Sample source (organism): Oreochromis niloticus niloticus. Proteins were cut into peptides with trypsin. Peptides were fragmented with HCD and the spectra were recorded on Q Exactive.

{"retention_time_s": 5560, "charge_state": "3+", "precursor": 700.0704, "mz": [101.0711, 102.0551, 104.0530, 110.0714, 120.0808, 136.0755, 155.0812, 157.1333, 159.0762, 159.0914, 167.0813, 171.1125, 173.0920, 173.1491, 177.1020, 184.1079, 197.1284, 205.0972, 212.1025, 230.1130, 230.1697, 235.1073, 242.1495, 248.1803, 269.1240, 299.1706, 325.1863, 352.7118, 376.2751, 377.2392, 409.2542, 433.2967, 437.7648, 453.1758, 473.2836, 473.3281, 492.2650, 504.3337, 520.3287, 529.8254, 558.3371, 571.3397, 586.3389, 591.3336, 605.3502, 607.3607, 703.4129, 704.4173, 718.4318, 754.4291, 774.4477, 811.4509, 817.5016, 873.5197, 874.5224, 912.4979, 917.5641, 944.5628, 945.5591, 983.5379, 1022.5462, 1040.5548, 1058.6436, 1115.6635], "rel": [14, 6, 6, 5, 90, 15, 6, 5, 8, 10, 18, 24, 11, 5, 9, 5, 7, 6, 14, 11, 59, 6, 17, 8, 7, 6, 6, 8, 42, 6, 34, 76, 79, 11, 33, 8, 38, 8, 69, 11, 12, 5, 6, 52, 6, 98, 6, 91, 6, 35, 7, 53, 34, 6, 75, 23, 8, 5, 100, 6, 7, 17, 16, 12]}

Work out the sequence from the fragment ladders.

Precursor: m/z 700.0704; charge: 3+; neutral mass: 2097.189 Da.

y series, C-terminal residue first, counted from water plus a proton (19.018):
y1 376.2751: +357.2573 = K(+229.16)
y2 433.2967: +57.0216 = G
y3 520.3287: +87.0320 = S
y4 607.3607: +87.0320 = S
y5 754.4291: +147.0684 = F
y6 811.4509: +57.0218 = G
y7 912.4979: +101.0470 = T
y8 983.5379: +71.0400 = A
y9 1040.5548: +57.0169 = G
The gap from the last y ion to the whole peptide (MH+) is 1057.64, which corresponds to a gap (residues unknown)

b series read N-terminus first; origin at a proton (1.007):
b1 377.2392: +376.2319 = F with the terminal +229.16
b2 492.2650: +115.0258 = D
b3 591.3336: +99.0686 = V
b4 704.4173: +113.0837 = L/I
b5 817.5016: +113.0843 = L/I
b6 874.5224: +57.0208 = G
b7 945.5591: +71.0367 = A
b8 1058.6436: +113.0845 = L/I
b9 1115.6635: +57.0199 = G

With a calculated mass of 2097.188 Da, [TMT6plex]-FDVILGALGATGFSSGK[TMT6plex] is the matched peptide. The mass differences alone cannot distinguish L from I.

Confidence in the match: 0.99
Ion assignments:
- 376.2751: y1+
- 433.2967: y2+
- 520.3287: y3+
- 607.3607: y4+
- 754.4291: y5+
- 811.4509: y6+
- 912.4979: y7+
- 983.5379: y8+
- 1040.5548: y9+
- 377.2392: b1+
- 492.2650: b2+
- 591.3336: b3+
- 704.4173: b4+
- 817.5016: b5+
- 874.5224: b6+
- 945.5591: b7+
- 1058.6436: b8+
- 1115.6635: b9+
- 1022.5462: y9-H2O+
- 917.5641: a7+
- 155.0812: int AT-H2O
- 159.0762: int TG
- 171.1125: int LG
- 173.0920: int AT
- 177.1020: int GF-CO
- 205.0972: int GF
- 212.1025: int GAT-H2O
- 230.1130: int GAT
- 235.1073: int FS
- 242.1495: int LGA
- 299.1706: int GALG
- 120.0808: imm(F)
- 230.1697: tag ion